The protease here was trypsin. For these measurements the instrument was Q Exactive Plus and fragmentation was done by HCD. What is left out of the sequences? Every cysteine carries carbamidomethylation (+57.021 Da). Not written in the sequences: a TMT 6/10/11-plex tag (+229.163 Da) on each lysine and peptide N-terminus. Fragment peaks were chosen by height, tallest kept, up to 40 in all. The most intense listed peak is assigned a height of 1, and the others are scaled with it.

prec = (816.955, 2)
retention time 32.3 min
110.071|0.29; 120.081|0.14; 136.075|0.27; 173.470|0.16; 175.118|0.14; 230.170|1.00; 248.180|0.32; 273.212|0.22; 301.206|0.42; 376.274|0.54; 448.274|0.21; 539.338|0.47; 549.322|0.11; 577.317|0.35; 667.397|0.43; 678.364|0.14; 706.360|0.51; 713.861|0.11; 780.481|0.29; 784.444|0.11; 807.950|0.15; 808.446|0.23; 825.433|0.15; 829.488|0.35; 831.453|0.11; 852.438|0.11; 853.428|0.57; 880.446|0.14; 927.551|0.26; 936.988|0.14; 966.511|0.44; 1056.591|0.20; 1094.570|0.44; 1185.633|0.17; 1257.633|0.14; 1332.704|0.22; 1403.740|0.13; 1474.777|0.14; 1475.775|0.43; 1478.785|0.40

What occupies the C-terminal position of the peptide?
The residue is lysine (K).

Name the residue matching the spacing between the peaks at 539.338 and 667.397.
gap=128.059; residue=glutamine (Q); residue mass=128.059

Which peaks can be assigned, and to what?
376.274 y1; 539.338 y2; 667.397 y3; 780.481 y4; 927.551 y5; 1056.591 y6; 1185.633 y7; 1332.704 y8; 301.206 b1; 448.274 b2; 577.317 b3; 706.360 b4; 853.428 b5; 966.511 b6; 1094.570 b7; 1257.633 b8; 273.212 a1; 549.322 a3; 678.364 a4; 825.433 a5; 807.950 prec-H2O 2+; 808.446 prec-NH3 2+; 120.081 immonium F; 136.075 immonium Y; 230.170 intact tag

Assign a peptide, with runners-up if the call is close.
AFEEFLQYK - 99%

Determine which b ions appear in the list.
b1, b2, b3, b4, b5, b6, b7 and b8.

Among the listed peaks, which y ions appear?
y1, y2, y3, y4, y5, y6, y7 and y8.

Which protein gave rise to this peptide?
Nudix hydrolase domain-containing protein (CTHT_0071040, G0SFJ3, Chaetomium thermophilum), residues 86 to 94.

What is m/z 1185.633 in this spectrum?
m/z 1185.633 is y7: the last 7 residues (EEFLQYK), charge 1+.